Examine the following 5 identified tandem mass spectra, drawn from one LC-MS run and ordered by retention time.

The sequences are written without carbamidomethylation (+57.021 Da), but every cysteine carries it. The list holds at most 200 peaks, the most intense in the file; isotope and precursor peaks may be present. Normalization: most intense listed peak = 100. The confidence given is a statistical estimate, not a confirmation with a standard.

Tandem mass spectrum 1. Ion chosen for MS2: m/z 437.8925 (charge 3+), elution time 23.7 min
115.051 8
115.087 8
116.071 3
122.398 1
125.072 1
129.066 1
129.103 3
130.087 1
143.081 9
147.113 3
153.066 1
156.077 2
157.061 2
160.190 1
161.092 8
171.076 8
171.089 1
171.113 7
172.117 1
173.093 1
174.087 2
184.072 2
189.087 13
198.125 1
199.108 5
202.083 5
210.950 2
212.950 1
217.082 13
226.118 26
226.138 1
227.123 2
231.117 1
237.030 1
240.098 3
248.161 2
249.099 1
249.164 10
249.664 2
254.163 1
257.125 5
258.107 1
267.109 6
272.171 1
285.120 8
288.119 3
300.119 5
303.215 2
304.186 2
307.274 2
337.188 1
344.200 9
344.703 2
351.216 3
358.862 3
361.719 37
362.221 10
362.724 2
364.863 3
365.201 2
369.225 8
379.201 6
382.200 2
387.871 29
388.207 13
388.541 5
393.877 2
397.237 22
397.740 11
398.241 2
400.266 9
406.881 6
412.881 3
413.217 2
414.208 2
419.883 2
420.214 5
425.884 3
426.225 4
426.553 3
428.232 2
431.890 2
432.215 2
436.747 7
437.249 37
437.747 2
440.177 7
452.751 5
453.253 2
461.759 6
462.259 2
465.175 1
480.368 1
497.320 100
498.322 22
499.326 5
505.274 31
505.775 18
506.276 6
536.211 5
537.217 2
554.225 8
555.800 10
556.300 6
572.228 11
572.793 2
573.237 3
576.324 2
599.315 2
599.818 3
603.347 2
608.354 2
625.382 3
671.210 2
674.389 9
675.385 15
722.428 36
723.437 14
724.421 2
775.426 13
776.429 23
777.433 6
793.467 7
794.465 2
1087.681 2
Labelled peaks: 147.113 y1 +K, 303.215 y2 +R, 400.266 y3 +P, 497.320 y4 +P, 249.164 y4^2, 625.382 y5 +Q, 722.428 y6 +P, 361.719 y6^2, 793.467 y7 +A, 397.237 y7^2, 461.759 y8^2 +E, 505.274 y9^2 +S, 555.800 y10^2 +T, 599.315 y11^2 +S, 115.051 b2 +GG, 202.083 b3 +S, 129.103 y1-18, 130.087 y1-17, 608.354 y5-17, 452.751 y8-18^2, 184.072 b3-18, 285.120 b4-18, 572.228 b7-18, 174.087 a3, 431.890 prec-18^3, 432.215 prec-17^3, 161.092 internal ST-28, 171.076 internal ST-18, 189.087 internal ST, 198.125 internal PQ-28, 217.082 internal SE, 226.118 internal PQ, 254.163 internal PR, 288.119 internal SEA, 351.216 internal PPR, 576.324 internal PQPPR, 227.123 internal PQ M+1, 249.664 y4^2 M+1, 362.221 y6^2 M+1, 362.724 y6^2 M+2, 397.740 y7^2 M+1, 398.241 y7^2 M+2, 453.253 y8-18^2 M+1, 462.259 y8^2 M+1, 498.322 y4 M+1, 499.326 y4 M+2, 505.775 y9^2 M+1, 506.276 y9^2 M+2, 556.300 y10^2 M+1, 573.237 b7-18 M+1, 599.818 y11^2 M+1, 723.437 y6 M+1, 794.465 y7 M+1
Rank 1: GGSTSEAPQPPRK - confident

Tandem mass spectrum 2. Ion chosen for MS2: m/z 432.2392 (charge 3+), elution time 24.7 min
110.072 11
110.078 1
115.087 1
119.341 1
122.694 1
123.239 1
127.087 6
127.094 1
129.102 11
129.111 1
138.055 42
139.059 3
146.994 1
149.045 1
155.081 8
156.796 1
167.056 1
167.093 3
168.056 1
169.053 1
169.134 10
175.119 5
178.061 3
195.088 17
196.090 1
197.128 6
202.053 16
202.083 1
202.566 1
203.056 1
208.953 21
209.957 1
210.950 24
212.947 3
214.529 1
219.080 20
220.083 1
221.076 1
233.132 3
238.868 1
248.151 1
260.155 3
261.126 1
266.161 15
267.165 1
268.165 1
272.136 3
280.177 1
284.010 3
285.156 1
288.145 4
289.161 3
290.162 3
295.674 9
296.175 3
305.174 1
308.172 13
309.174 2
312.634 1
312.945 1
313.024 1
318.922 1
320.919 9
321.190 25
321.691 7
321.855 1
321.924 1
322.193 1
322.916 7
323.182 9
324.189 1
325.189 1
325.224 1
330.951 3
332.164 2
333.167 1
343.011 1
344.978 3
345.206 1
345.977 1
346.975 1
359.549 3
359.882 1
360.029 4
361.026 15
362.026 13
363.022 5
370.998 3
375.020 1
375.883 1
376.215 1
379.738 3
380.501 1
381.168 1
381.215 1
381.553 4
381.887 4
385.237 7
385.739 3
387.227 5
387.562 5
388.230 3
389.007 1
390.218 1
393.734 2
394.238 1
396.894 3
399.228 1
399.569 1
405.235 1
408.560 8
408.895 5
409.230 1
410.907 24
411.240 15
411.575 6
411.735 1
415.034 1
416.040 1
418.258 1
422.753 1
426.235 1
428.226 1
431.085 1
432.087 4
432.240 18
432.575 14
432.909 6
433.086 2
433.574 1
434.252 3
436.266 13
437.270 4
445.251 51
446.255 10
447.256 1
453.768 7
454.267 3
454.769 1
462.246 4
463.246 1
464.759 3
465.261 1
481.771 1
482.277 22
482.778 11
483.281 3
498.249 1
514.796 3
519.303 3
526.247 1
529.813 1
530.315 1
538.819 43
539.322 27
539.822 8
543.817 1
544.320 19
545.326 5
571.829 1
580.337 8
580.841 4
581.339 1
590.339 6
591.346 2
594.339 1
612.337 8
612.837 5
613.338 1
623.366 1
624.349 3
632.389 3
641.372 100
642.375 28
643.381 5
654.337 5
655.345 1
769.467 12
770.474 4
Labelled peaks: 175.119 y1 +R, 289.161 y2 +N, 445.251 y4 +GV, 544.320 y5 +V, 641.372 y6 +P, 321.190 y6^2, 769.467 y7 +K, 385.237 y7^2, 453.768 y8^2 +H, 482.277 y9^2 +G, 321.855 y9^3, 538.819 y10^2 +L, 359.549 y10^3, 612.337 y11^2 +M[Oxidation], 408.560 y11^3, 219.080 b2 +AM[Oxidation], 332.164 b3 +L, 526.247 b5 +GH, 654.337 b6 +K, 272.136 y2-17, 428.226 y4-17, 624.349 y6-17, 580.337 y11-64^2, 155.081 b2-64, 268.165 b3-64, 325.189 b4-64, 462.246 b5-64, 590.339 b6-64, 498.249 a5, 410.907 prec-64^3, 426.235 prec-18^3, 432.240 prec^3, 167.093 internal GH-28, 169.134 internal PV-28, 195.088 internal GH, 197.128 internal PV, 233.132 internal M[Oxidation]L-28, 261.126 internal M[Oxidation]L, 266.161 internal HK, 308.172 internal LGH, 323.182 internal GHK, 325.224 internal KPV, 436.266 internal LGHK, 110.072 imm. H, 196.090 internal GH M+1, 220.083 b2 M+1, 267.165 internal HK M+1, 309.174 internal LGH M+1, 321.691 y6^2 M+1, 322.193 y9^3 M+1, 324.189 internal GHK M+1, 333.167 b3 M+1, 359.882 y10^3 M+1, 385.739 y7^2 M+1, 408.895 y11^3 M+1, 409.230 y11^3 M+2, 411.240 prec-64^3 M+1, 411.575 prec-64^3 M+2, 432.575 prec^3 M+1, 432.909 prec^3 M+2, 437.270 internal LGHK M+1, 446.255 y4 M+1, 447.256 y4 M+2, 454.267 y8^2 M+1, 454.769 y8^2 M+2, 463.246 b5-64 M+1, 482.778 y9^2 M+1, 483.281 y9^2 M+2, 539.322 y10^2 M+1, 539.822 y10^2 M+2, 545.326 y5 M+1, 580.841 y11-64^2 M+1, 581.339 y11-64^2 M+2, 591.346 b6-64 M+1, 612.837 y11^2 M+1, 613.338 y11^2 M+2, 642.375 y6 M+1, 643.381 y6 M+2, 655.345 b6 M+1, 770.474 y7 M+1
Rank 1: AM[Oxidation]LGHKPVGVNR - confident

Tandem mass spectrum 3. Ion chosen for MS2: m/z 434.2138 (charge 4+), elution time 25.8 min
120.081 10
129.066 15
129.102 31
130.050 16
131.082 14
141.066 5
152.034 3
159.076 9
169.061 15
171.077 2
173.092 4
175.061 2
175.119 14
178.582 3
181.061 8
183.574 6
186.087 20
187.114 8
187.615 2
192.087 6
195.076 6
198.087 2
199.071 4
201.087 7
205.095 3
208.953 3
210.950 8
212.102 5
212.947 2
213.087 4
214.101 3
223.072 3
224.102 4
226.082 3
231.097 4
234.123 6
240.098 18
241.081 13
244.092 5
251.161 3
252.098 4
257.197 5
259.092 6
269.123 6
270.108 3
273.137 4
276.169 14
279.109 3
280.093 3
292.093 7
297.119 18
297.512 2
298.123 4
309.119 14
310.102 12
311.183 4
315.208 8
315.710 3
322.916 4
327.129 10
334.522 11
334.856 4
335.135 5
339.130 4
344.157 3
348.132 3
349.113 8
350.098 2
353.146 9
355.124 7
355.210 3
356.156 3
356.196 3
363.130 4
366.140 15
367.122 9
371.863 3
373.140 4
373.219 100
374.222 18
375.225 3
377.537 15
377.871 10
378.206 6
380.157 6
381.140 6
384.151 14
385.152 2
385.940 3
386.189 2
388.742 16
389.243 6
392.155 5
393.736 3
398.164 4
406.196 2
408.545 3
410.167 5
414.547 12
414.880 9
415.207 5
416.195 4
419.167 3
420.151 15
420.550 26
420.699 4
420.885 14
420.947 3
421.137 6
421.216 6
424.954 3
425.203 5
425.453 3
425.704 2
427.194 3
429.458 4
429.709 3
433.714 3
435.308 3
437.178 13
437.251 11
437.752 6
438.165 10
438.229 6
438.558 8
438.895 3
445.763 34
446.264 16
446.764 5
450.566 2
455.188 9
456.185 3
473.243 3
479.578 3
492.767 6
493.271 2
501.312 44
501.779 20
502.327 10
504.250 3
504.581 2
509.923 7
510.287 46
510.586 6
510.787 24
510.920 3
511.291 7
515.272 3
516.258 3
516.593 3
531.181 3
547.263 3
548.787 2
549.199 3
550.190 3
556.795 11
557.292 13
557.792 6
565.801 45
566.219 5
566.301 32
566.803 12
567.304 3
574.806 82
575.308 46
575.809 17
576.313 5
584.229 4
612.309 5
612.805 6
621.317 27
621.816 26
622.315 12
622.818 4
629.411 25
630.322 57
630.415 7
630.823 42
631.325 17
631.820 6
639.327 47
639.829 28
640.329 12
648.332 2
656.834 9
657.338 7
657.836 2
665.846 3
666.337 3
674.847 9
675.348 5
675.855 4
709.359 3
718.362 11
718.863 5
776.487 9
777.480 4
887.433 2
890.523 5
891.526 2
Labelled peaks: 175.119 y1 +R, 276.169 y2 +T, 373.219 y3 +P, 187.114 y3^2, 501.312 y4 +K, 251.161 y4^2, 629.411 y5 +K, 315.208 y5^2, 388.742 y6^2 +F, 890.523 y7 +N, 445.763 y7^2, 297.512 y7^3, 510.287 y8^2 +E, 574.806 y9^2 +E, 639.327 y10^2 +E, 674.847 y11^2 +A, 718.362 y12^2 +S, 171.077 b1 +[Acetyl]-Q, 355.210 y3-18, 356.196 y3-17, 437.251 y7-17^2, 565.801 y9-18^2, 630.322 y10-18^2, 665.846 y11-18^2, 666.337 y11-17^2, 709.359 y12-18^2, 429.709 prec-18^4, 131.082 internal SA-28, 141.066 internal SA-18, 159.076 internal SA, 173.092 internal AE-28, 201.087 internal AE, 226.082 internal EN-18, 231.097 internal EE-28, 241.081 internal EE-18, 244.092 internal EN, 257.197 internal KK, 259.092 internal EE, 120.081 imm. F, 187.615 y3^2 M+1, 315.710 y5^2 M+1, 374.222 y3 M+1, 375.225 y3 M+2, 389.243 y6^2 M+1, 437.752 y7-17^2 M+1, 446.264 y7^2 M+1, 446.764 y7^2 M+2, 510.787 y8^2 M+1, 511.291 y8^2 M+2, 566.301 y9-18^2 M+1, 566.803 y9-18^2 M+2, 567.304 y9-18^2 M+3, 575.308 y9^2 M+1, 575.809 y9^2 M+2, 576.313 y9^2 M+3, 630.415 y5 M+1, 630.823 y10-18^2 M+1, 631.325 y10-18^2 M+2, 639.829 y10^2 M+1, 640.329 y10^2 M+2, 675.348 y11^2 M+1, 675.855 y11^2 M+2, 718.863 y12^2 M+1, 891.526 y7 M+1
Rank 1: [Acetyl]-QQSAEEENFKKPTR - probable

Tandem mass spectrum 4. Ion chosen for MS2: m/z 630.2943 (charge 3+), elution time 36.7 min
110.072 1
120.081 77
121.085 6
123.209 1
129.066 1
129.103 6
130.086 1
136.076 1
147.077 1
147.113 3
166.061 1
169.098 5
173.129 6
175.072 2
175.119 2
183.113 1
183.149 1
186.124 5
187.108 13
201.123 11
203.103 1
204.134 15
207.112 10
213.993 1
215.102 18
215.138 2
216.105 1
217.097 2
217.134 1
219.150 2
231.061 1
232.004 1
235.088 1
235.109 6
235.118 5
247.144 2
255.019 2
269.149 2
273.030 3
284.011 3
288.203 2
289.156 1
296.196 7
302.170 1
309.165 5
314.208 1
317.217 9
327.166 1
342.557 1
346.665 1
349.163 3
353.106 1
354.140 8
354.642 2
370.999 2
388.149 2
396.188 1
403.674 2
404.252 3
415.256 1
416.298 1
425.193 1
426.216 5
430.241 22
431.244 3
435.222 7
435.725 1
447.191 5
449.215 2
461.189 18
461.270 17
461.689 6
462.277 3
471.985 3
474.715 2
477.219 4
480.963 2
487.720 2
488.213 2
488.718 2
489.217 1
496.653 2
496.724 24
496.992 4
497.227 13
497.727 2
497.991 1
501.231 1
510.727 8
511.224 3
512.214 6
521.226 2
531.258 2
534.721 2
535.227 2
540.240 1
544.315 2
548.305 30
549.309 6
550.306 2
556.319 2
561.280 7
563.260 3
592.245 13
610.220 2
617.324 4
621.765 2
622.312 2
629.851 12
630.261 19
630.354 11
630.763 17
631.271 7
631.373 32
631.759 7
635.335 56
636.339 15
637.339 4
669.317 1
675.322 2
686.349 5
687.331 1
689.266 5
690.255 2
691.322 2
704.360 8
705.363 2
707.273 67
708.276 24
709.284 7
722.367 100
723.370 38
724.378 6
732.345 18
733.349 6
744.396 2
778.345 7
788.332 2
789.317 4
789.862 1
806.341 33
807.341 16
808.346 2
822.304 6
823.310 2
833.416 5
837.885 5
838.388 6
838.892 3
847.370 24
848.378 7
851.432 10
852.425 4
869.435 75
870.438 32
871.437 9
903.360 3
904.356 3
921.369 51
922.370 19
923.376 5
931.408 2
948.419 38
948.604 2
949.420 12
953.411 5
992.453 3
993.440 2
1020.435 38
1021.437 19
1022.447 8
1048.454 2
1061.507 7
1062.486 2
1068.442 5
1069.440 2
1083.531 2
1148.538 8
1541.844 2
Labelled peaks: 147.113 y1 +K, 204.134 y2 +G, 317.217 y3 +L, 404.252 y4 +S, 461.270 y5 +G, 548.305 y6 +S, 635.335 y7 +S, 722.367 y8 +S, 869.435 y9 +F, 435.222 y9^2, 1083.531 y11 +DV, 837.885 y17^2, 215.102 b2 +VD, 449.215 b4 +PH, 563.260 b5 +N, 691.322 b7 +GA, 806.341 b8 +D, 403.674 b8^2, 921.369 b9 +D, 461.189 b9^2, 1020.435 b10 +V, 510.727 b10^2, 129.103 y1-18, 130.086 y1-17, 186.124 y2-18, 617.324 y7-18, 309.165 y7-18^2, 704.360 y8-18, 851.432 y9-18, 426.216 y9-18^2, 788.332 b8-18, 789.317 b8-17, 903.360 b9-18, 904.356 b9-17, 187.108 a2, 778.345 a8, 129.066 internal GA, 147.077 internal SS-28, 173.129 internal SL-28, 175.072 internal SS, 183.113 internal SL-18, 201.123 internal SL, 207.112 internal FS-28, 217.097 internal FS-18, 219.150 internal VF-28, 231.061 internal DD, 235.109 internal FS, 235.118 internal PH, 247.144 internal VF, 349.163 internal PHN, 477.219 internal PHNGA, 592.245 internal PHNGAD, 110.072 imm. H, 120.081 imm. F, 121.085 imm. F M+1, 216.105 b2 M+1, 435.725 y9^2 M+1, 461.689 b9^2 M+1, 462.277 y5 M+1, 511.224 b10^2 M+1, 549.309 y6 M+1, 636.339 y7 M+1, 637.339 y7 M+2, 705.363 y8-18 M+1, 723.370 y8 M+1, 724.378 y8 M+2, 807.341 b8 M+1, 808.346 b8 M+2, 838.388 y17^2 M+1, 838.892 y17^2 M+2, 870.438 y9 M+1, 871.437 y9 M+2, 922.370 b9 M+1, 923.376 b9 M+2, 1021.437 b10 M+1, 1022.447 b10 M+2
Rank 1: VDPHNGADDVFSSSGSLGK - confident

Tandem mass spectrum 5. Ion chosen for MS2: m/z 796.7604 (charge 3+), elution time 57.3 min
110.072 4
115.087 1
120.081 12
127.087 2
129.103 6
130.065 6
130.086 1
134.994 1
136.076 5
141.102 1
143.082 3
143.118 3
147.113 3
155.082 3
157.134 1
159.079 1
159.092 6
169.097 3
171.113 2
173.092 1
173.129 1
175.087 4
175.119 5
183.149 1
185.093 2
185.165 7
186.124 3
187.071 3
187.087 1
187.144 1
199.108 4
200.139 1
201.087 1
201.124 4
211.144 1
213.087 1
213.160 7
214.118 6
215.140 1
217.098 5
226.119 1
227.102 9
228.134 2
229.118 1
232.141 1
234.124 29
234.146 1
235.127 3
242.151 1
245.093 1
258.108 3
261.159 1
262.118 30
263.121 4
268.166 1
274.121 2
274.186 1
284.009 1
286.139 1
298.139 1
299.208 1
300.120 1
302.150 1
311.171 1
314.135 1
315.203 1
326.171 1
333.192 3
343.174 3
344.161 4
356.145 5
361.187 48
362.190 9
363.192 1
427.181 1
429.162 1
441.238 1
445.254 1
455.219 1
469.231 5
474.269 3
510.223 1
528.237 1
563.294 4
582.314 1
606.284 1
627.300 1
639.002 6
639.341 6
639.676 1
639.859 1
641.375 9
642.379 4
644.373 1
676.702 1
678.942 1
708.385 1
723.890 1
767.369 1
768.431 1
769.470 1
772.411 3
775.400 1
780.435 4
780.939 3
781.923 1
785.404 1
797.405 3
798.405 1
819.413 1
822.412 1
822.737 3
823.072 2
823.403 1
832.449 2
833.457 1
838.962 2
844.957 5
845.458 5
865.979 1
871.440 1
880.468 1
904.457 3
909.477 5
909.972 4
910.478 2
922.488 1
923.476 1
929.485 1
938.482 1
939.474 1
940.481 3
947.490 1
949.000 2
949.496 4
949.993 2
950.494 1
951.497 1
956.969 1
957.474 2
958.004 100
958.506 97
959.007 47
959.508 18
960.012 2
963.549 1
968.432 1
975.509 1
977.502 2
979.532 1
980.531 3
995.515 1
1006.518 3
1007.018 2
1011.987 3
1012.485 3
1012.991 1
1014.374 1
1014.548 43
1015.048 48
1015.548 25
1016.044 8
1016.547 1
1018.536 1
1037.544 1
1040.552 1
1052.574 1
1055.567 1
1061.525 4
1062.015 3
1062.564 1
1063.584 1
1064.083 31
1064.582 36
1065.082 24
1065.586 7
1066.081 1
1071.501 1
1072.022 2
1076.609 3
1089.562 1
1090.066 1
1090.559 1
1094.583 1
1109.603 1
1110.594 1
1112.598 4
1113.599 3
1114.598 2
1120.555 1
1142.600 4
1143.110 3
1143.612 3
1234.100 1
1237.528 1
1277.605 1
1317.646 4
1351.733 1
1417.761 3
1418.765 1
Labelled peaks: 723.890 y12^2, 780.435 y13^2 +I, 844.957 y14^2 +E, 909.477 y15^2 +E, 958.004 y16^2 +P, 1014.548 y17^2 +L, 676.702 y17^3, 1064.083 y18^2 +V, 262.118 b2 +NF, 361.187 b3 +V, 474.269 b4 +L, 949.000 y16-18^2, 949.496 y16-17^2, 245.093 b2-17, 343.174 b3-18, 344.161 b3-17, 1112.598 b19-17^2, 234.124 a2, 333.192 a3, 159.079 internal EG-28, 183.149 internal LP-28, 185.165 internal VL-28, 186.124 internal GK, 187.071 internal EG, 199.108 internal PE-28, 201.124 internal EV-28, 211.144 internal LP, 213.160 internal VL, 227.102 internal PE, 229.118 internal EV, 242.151 internal IQ, 258.108 internal QE, 469.231 internal LPEE, 120.081 imm. F, 235.127 a2 M+1, 263.121 b2 M+1, 362.190 b3 M+1, 363.192 b3 M+2, 780.939 y13^2 M+1, 845.458 y14^2 M+1, 909.972 y15^2 M+1, 910.478 y15^2 M+2, 949.993 y16-17^2 M+1, 950.494 y16-17^2 M+2, 958.506 y16^2 M+1, 959.007 y16^2 M+2, 959.508 y16^2 M+3, 1015.048 y17^2 M+1, 1015.548 y17^2 M+2, 1016.044 y17^2 M+3, 1064.582 y18^2 M+1, 1065.082 y18^2 M+2, 1065.586 y18^2 M+3
Rank 1: NFVLPEEIIQEVREGKVM[Oxidation]IE - probable

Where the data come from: This sample is of Homo sapiens origin. Fragmentation technique: HCD.